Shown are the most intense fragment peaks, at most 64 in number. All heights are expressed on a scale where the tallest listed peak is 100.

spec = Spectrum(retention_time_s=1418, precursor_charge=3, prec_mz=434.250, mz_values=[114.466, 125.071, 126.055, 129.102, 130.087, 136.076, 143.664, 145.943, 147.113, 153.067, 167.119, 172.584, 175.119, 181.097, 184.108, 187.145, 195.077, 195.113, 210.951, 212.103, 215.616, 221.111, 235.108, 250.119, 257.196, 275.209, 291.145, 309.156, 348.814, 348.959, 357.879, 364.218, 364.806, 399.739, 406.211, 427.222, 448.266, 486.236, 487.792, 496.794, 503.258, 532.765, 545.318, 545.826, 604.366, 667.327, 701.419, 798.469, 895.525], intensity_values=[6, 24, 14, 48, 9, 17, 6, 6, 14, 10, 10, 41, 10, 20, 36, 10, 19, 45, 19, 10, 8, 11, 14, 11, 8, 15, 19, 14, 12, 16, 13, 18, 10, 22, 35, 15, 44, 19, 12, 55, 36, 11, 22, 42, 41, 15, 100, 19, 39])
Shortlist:
1. NPPPPPPSELKK - strong, 90%
Modifications: none; Theoretical neutral mass: 1299.7187 Da; Share of listed intensity explained: 66%; Cleavages seen: 8 of 11; Species: Homo sapiens
Fragment assignments: y1-18 (129.102), y1-17 (130.087), y1 (147.113), internal-PP-28 (167.119), a2 (184.108), b2-17 (195.077), internal-PP (195.113), b2 (212.103), y2-18 (257.196), y2 (275.209), b3-18 (291.145), b3 (309.156), y7^2+ (399.739), b4 (406.211), internal-PSEL (427.222), y8^2+ (448.266), b5-17 (486.236), y9-18^2+ (487.792), y9^2+ (496.794), b5 (503.258), y10^2+ (545.318), y5 (604.366), y6 (701.419), y7 (798.469), y8 (895.525)

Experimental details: The material is from Homo sapiens. Fragmented by HCD.